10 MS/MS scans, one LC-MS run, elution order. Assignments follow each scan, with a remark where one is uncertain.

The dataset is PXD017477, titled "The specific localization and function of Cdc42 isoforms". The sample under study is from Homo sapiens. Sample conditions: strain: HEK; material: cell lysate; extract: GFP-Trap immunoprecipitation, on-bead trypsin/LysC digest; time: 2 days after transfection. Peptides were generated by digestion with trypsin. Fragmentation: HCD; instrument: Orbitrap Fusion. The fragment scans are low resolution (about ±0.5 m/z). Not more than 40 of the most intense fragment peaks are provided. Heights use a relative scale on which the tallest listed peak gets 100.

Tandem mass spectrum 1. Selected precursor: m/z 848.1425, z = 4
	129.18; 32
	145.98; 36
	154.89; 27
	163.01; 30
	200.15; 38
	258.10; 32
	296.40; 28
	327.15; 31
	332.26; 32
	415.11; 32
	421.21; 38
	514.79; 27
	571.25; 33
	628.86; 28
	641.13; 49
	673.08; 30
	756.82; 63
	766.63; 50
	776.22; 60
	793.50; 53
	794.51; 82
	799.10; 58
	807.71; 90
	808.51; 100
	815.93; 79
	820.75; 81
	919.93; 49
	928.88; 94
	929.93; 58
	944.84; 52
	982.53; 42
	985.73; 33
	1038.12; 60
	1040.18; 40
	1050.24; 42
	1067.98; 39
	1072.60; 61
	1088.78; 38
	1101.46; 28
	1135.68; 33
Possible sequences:
* RTNSDSALHQSTMTPTQPESFSSGSQDVHQK at M+1 (60%)
Precursor neutral mass: 3388.541 Da (M+1 peak)
Fragment annotation: {"928.88": "b17²⁺", "1072.60": "y10", "982.53": "b9", "129.18": "a1 or y1-H2O", "258.10": "b2"}

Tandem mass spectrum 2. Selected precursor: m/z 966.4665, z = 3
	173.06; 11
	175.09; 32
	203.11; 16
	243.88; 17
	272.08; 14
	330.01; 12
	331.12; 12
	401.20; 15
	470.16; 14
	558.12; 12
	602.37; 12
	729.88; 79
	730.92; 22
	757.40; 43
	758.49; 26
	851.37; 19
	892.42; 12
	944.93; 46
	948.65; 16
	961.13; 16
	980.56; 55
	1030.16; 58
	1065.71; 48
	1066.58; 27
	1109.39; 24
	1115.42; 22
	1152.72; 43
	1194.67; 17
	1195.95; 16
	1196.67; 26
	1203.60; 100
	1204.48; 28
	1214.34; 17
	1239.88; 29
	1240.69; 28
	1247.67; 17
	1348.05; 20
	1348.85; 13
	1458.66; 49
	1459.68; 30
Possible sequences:
* TTSESSSSPSASLKGPTSQESQ[Deamidated]LNAMKR (55%)
* TTSESSSSPSASLKGPTSQESQLN[Deamidated]AMKR (15%)
* TTSESSSSPSASLKGPTSQ[Deamidated]ESQLNAMKR (10%)
Precursor neutral mass: 2896.378 Da
Fragment annotation (first sequence): {"1065.71": "y20²⁺", "1152.72": "y22²⁺", "175.09": "y1", "1239.88": "y24²⁺", "1196.67": "y23²⁺", "1109.39": "b12", "1348.05": "y26²⁺", "948.65": "y8", "203.11": "b2", "401.20": "b4-H2O", "272.08": "b3-H2O", "602.37": "y5-NH3"}

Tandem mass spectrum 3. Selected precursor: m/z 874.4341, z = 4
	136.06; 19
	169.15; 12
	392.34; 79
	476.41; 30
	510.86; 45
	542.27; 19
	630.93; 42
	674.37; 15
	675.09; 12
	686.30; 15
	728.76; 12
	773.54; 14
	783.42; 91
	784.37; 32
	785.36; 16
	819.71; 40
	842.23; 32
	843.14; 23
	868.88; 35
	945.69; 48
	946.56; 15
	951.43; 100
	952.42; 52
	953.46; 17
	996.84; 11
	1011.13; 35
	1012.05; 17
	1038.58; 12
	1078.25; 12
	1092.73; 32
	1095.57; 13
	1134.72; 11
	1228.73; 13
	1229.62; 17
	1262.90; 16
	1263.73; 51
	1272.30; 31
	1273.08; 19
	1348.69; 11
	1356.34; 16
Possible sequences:
* RSRPEAVSHPLNTVTEDMYTNGSPAPGSPAQVK at M+1 (85%)
Explained intensity: 71%
Precursor neutral mass: 3493.707 Da (M+1 peak)
Fragment annotation: {"951.43": "y10", "783.42": "y8", "392.34": "y8²⁺", "952.42": "y10 M+1", "945.69": "b17²⁺", "510.86": "b9²⁺", "630.93": "b17³⁺", "819.71": "b22³⁺", "1011.13": "b18²⁺", "784.37": "y8 M+1", "1092.73": "b19²⁺", "1272.30": "b23²⁺", "476.41": "y10²⁺", "542.27": "y5", "136.06": "Y immonium", "1262.90": "b23-H2O²⁺", "1356.34": "b25²⁺", "674.37": "b18³⁺", "686.30": "y7", "1095.57": "y12", "1228.73": "b22²⁺ or y24-H2O²⁺", "1038.58": "y11", "728.76": "b19³⁺"}

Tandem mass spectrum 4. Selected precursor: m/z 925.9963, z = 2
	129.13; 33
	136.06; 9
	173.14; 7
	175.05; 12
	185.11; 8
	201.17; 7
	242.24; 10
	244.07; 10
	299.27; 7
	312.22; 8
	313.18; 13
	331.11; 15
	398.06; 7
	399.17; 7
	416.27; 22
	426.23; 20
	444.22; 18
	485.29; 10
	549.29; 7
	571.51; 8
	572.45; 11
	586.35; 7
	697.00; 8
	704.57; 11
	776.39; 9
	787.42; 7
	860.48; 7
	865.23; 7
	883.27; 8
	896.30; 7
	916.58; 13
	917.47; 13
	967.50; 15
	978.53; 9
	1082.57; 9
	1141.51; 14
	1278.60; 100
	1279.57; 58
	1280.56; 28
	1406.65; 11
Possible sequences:
* ATTGLKPVDSGCVAYVLR at M+1 (90%)
Precursor neutral mass: 1849.978 Da (M+1 peak)
Fragment annotation: {"1278.60": "y12", "1279.57": "y12 M+1", "416.27": "a5", "426.23": "b5-H2O", "444.22": "b5", "967.50": "y9", "331.11": "b4", "313.18": "b4-H2O", "916.58": "precursor-H2O²⁺", "175.05": "y1", "572.45": "b6", "1406.65": "y13", "136.06": "Y immonium", "1082.57": "y10", "173.14": "b2"}

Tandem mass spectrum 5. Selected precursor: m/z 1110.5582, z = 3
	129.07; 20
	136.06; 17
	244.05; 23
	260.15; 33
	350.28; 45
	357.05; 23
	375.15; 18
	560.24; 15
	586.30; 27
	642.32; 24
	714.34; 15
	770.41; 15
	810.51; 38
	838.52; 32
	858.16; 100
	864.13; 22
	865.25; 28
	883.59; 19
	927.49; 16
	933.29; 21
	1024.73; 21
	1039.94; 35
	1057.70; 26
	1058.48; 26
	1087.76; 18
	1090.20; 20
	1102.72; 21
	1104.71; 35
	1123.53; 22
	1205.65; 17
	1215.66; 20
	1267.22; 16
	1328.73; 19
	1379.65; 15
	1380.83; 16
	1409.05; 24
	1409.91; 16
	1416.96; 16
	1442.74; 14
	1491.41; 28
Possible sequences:
* VLHYGDLEESPQ[Deamidated]GEVPHDSLQDKLPVADIK (45%)
* VLHYGDLEESPQGEVPHDSLQ[Deamidated]DKLPVADIK (20%)
* VLHYGDLEESPQGEVPHDSLQDKLPVADIK at M+1 (10%)
Precursor neutral mass: 3328.653 Da
Fragment annotation (first sequence): {"350.28": "b3", "810.51": "b22-H2O³⁺", "1039.94": "y28³⁺", "1104.71": "precursor-H2O³⁺", "260.15": "y2", "838.52": "y15²⁺", "642.32": "y6", "1409.05": "y26²⁺", "1102.72": "b20²⁺", "129.07": "y1-H2O", "883.59": "y8", "375.15": "y3", "136.06": "Y immonium", "1380.83": "y25²⁺", "927.49": "b8", "770.41": "a7", "1442.74": "b26²⁺"}

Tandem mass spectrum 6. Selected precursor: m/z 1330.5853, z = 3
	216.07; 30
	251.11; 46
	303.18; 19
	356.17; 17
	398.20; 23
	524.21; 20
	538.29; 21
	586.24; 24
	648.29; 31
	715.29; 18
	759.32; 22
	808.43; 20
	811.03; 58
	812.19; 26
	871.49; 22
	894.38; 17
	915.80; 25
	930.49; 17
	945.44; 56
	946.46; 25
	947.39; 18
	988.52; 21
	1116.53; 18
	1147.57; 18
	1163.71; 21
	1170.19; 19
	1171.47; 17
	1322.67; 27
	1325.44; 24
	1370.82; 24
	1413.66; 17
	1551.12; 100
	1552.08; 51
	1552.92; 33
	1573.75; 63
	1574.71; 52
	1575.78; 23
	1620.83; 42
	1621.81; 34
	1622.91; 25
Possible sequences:
* SQSASVESIPEVLEECTSPADHSDSASVHDMDYVNPR at M+1 (60%)
Precursor neutral mass: 3988.734 Da (M+1 peak)
Fragment annotation: {"1551.12": "y28²⁺", "648.29": "y5", "216.07": "b2", "1322.67": "y24-H2O²⁺", "759.32": "b8-NH3", "871.49": "b9-H2O", "303.18": "b3", "356.17": "b4-H2O", "894.38": "y7"}

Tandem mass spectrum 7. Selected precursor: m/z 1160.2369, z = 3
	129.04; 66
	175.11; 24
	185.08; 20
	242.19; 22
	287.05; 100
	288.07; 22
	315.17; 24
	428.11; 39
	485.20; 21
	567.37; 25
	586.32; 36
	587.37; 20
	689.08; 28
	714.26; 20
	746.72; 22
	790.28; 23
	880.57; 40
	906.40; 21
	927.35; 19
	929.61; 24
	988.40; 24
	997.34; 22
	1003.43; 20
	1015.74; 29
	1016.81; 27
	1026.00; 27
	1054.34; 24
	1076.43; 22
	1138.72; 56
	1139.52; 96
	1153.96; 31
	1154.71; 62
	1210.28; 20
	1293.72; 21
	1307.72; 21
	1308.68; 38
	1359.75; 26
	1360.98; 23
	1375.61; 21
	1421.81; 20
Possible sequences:
* KLADQCTGLQGFLVFHSFGGGTGSGFTSLLM[+15.9949]ER at M+1 (85%)
Precursor neutral mass: 3477.689 Da (M+1 peak)
Fragment annotation: {"287.05": "y2-NH3", "1139.52": "y10-NH3", "428.11": "b4", "1153.96": "precursor-H2O³⁺", "1026.00": "b19²⁺", "1359.75": "y26²⁺", "1054.34": "b20²⁺", "175.11": "y1", "988.40": "b18-H2O²⁺ or b18-NH3²⁺", "997.34": "b18²⁺", "242.19": "b2", "1375.61": "b13"}

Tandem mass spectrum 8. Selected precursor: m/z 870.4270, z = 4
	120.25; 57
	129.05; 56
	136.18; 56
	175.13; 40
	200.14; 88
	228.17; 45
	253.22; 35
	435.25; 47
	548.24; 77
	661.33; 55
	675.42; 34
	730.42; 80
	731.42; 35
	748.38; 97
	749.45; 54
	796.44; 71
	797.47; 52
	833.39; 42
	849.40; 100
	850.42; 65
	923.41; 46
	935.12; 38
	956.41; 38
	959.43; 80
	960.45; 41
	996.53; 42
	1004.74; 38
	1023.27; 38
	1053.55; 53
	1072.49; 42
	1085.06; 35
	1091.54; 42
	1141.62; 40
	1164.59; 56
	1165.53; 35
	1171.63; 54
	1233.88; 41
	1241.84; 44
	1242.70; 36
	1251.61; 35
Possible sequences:
* KLSDQCTGLQGFLVFHSFGGGTGSGFTSLLMER at M+1 (60%)
* KLSDQCTGLQ[+0.9840]GFLVFHSFGGGTGSGFTSLLMER (20%)
Precursor neutral mass: 3477.679 Da (M+1 peak)
Fragment annotation (first sequence): {"849.40": "y7", "748.38": "y6", "548.24": "y4", "850.42": "y7 M+1", "120.25": "F immonium", "661.33": "y5", "749.45": "y6 M+1", "1053.55": "y9", "435.25": "y3", "1241.84": "b25²⁺", "996.53": "y8", "833.39": "b8", "175.13": "y1", "675.42": "b6"}

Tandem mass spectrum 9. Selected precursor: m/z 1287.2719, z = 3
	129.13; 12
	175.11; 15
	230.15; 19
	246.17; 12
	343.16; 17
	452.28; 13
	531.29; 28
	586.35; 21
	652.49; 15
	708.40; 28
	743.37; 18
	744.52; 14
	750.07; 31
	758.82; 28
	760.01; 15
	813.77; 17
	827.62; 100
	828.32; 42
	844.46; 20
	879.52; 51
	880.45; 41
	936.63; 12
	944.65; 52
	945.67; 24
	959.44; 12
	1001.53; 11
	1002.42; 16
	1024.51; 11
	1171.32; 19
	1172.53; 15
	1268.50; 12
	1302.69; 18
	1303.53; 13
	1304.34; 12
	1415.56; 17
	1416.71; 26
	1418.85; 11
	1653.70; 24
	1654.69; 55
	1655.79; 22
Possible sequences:
* HGIGLSTSSDSEMITQLLAYTPPQ[Deamidated]EQDDTPDWVAR (35%)
* HGIGLSTSSDSEMITQLLAYTPPQEQ[Deamidated]DDTPDWVAR (30%)
* HGIGLSTSSDSEMITQ[Deamidated]LLAYTPPQEQDDTPDWVAR (10%)
Precursor neutral mass: 3858.794 Da
Fragment annotation (first sequence): {"1654.69": "y14", "879.52": "b17²⁺", "828.32": "y14²⁺", "750.07": "b15-H2O²⁺", "758.82": "b15²⁺", "708.40": "b14²⁺", "531.29": "y4", "1655.79": "y14 M+1", "586.35": "b12²⁺", "844.46": "y7", "1302.69": "b13", "743.37": "y6", "1415.56": "b14", "175.11": "y1", "1303.53": "b13 M+1", "246.17": "y2", "959.44": "y8", "1024.51": "b11-H2O"}

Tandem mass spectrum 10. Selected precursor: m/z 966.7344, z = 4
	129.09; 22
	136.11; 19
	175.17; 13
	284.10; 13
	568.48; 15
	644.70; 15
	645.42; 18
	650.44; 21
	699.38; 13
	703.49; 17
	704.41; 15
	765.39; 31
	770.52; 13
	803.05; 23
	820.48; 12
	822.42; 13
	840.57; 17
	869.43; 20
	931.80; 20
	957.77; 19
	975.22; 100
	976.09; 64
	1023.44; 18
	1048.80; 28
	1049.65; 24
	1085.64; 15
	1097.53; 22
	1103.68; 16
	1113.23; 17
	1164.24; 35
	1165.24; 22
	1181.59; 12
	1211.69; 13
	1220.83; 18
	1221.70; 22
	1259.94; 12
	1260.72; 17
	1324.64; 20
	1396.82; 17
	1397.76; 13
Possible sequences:
* KEMAQYASNITSVLCQFPSQQIANILDSHAATLNR at M+1 (55%)
* KEMAQYASNITSVLCQFPSQQIAN[+0.9840]ILDSHAATLNR (10%)
* KEMAQYASNITSVLCQFPSQQ[+0.9840]IANILDSHAATLNR (5%)
* KEMAQYASNITSVLCQFPSQ[+0.9840]QIANILDSHAATLNR (5%)
Precursor neutral mass: 3862.908 Da (M+1 peak)
Fragment annotation (first sequence): {"975.22": "y18²⁺", "1164.24": "y21²⁺", "765.39": "y7-NH3", "1048.80": "y19²⁺", "1097.53": "y10", "650.44": "y18³⁺", "1324.64": "y12 or b12", "869.43": "y8", "957.77": "b17²⁺", "136.11": "Y immonium", "1023.44": "b9", "1220.83": "y22²⁺", "645.42": "y6", "1103.68": "y20-H2O²⁺", "699.38": "y19³⁺", "822.42": "b7", "1211.69": "y22-H2O²⁺", "175.17": "y1", "820.48": "b15²⁺"}